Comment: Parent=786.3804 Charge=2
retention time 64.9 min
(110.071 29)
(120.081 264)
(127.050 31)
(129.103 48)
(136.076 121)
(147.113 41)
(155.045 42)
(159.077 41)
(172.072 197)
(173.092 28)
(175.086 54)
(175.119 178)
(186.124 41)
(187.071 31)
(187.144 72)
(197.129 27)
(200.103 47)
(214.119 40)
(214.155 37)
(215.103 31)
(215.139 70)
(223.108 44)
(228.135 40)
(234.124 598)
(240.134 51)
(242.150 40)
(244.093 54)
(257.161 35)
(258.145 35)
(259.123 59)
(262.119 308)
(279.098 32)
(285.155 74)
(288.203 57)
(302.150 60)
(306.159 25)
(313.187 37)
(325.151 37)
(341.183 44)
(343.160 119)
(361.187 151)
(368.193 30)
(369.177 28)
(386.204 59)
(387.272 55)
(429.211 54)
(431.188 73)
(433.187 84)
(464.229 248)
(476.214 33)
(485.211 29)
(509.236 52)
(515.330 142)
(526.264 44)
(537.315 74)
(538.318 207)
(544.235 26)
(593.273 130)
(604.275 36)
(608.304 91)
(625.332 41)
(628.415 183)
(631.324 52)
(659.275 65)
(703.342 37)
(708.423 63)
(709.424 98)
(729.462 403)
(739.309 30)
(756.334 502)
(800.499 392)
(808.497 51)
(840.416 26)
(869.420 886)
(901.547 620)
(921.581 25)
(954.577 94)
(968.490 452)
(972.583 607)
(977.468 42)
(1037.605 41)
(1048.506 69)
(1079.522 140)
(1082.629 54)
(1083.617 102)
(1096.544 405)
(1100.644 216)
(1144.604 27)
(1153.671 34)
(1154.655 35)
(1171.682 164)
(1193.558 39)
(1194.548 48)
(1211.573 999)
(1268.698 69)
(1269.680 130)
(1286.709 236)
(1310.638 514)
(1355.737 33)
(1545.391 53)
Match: NFVDQVIYEGTMR (almost certain, 99%)
Chemical formula: C69H106N18O22S
Calculated mass: 1570.7450 Da
Bonds covered: 10 of 12
Protein match: Tryptophan--tRNA ligase (trpS, A0A0B7GX31)
Stretches of unproven order: N1-F2, G10-T11
Peaks accounted for: 1211.573 (y10+), 869.420 (y7+), 234.124 (a2+), 1310.638 (y11+), 756.334 (y6+), 968.490 (y8+), 1096.544 (y9+), 262.119 (b2+), 120.081 (imm. F), 464.229 (y4+), 175.119 (y1+), 361.187 (b3+), 1079.522 (y9-NH3+), 593.273 (y5+), 136.076 (imm. Y), 343.160 (internal VDQ), 244.093 (internal DQ), 1194.548 (y10-NH3+), 159.077 (internal GT), 228.135 (internal QV), 1193.558 (y10-H2O+), 703.342 (b6+), 604.275 (b5+), 476.214 (b4+), 215.103 (internal VD), 187.071 (internal EG), 739.309 (y6-NH3+), 306.159 (y2+)

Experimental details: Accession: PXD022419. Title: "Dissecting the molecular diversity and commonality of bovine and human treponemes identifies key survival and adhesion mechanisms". Experimental condition: organism: Treponema phagedenis; material: cell pellet. Cleavage enzyme: trypsin. Spectrometer: Q Exactive.